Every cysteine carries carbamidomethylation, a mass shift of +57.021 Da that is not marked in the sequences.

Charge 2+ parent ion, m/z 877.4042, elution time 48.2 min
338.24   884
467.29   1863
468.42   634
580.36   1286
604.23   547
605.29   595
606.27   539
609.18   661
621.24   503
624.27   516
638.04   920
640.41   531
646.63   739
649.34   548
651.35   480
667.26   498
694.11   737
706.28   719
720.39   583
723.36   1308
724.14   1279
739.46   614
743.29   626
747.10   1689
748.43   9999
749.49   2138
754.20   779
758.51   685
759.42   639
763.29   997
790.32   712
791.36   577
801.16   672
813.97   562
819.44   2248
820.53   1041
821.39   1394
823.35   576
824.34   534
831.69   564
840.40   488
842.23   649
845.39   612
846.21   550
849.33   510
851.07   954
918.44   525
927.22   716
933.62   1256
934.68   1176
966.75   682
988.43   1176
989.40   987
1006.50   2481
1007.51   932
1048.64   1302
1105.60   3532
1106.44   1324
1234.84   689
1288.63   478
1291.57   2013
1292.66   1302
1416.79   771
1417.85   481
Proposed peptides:
1. IDSFGEGDNAPALEYR - firm
Modified residues: none
Calculated monoisotopic mass: 1752.7955 Da
Precursor error: -0.9 ppm
Intensity explained: 60%
Protein match: Nucleolar protein (TCDM_03142, V5BK67)
Measured neutral mass: 1752.794 Da
Assigned peaks: 748.43 is y6; 1105.60 is y10; 1006.50 is b10; 819.44 is y7; 749.49 is y6 iso1; 1291.57 is y12; 467.29 is y3; 821.39 is b8; 1106.44 is y10 iso1; 1048.64 is y9; 1292.66 is y12 iso1; 580.36 is y4; 933.62 is y8; 988.43 is b10-H2O; 820.53 is y7 iso1; 763.29 is y14²⁺; 1007.51 is b10 iso1; 338.24 is y2; 1416.79 is b14; 706.28 is b7; 468.42 is y3 iso1; 649.34 is b6; 918.44 is b9-NH3; 1417.85 is b14 iso1; 651.35 is y5

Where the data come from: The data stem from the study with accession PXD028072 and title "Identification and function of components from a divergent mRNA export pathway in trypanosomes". The biological source of the sample is Trypanosoma cruzi Dm28c. Sample details: strain: Dm28c; genotype: wild type. Protease: trypsin. Acquired on LTQ Orbitrap XL ETD. The fragment scans are low resolution (about ±0.5 m/z).